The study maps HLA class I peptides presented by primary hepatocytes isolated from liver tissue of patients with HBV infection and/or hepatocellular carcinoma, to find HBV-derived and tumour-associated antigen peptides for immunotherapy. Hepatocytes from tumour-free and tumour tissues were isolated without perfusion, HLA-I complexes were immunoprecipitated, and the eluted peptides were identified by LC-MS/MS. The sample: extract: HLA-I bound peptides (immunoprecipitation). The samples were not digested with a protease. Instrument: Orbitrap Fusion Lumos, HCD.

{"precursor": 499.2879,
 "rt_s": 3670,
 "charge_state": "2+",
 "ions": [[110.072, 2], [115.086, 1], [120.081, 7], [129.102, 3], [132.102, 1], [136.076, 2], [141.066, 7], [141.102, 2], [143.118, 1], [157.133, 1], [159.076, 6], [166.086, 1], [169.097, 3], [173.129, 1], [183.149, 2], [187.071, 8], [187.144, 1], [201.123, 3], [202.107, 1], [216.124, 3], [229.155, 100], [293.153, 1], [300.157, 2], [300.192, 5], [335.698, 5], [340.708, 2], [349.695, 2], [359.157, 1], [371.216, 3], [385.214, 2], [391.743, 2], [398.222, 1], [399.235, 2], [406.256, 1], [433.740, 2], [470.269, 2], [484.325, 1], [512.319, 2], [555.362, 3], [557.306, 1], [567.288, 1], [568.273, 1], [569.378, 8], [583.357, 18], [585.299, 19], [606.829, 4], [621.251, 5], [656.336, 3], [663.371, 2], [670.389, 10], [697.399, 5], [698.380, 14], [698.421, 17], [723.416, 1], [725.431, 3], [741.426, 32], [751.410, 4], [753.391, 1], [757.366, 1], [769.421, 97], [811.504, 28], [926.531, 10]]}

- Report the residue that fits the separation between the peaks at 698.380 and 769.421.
  The gap comes to 71.041. The residue that fits is alanine (A), residue mass 71.037.

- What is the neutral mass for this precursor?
  (m/z − 1.00728) × 2 = 996.561 Da.

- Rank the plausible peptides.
  ADIERIAPL
Confidence in the match: 99%

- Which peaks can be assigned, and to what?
  132.10 -> y1, 229.16 -> y2, 300.19 -> y3, 569.38 -> y5, 698.42 -> y6, 811.50 -> y7, 406.26 -> y7^2, 926.53 -> y8, 187.07 -> b2, 300.16 -> b3, 585.30 -> b5, 293.15 -> b5^2, 698.38 -> b6, 349.70 -> b6^2, 769.42 -> b7, 385.21 -> b7^2, 433.74 -> b8^2, 340.71 -> y6-18^2, 567.29 -> b5-18, 568.27 -> b5-17, 751.41 -> b7-18, 159.08 -> a2, 557.31 -> a5, 670.39 -> a6, 741.43 -> a7, 141.10 -> int AP-28, 169.10 -> int AP, 399.24 -> int IER, 470.27 -> int ERIA, 512.32 -> int IERI

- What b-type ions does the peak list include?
  b2, b3, b5, b6, b7 and b8.

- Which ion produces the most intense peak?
  m/z: 229.155 | Ion: y2 | Description: the last 2 residues (PL), charge 1+

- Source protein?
  Electrogenic aspartate/glutamate antiporter SLC25A12, mitochondrial (SLC25A12, O75746), residues 287 to 295 (not unique: other genes encoding it, 1).

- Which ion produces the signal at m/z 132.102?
  The m/z 132.102 peak is y1, meaning the last residue (L), charge 1+.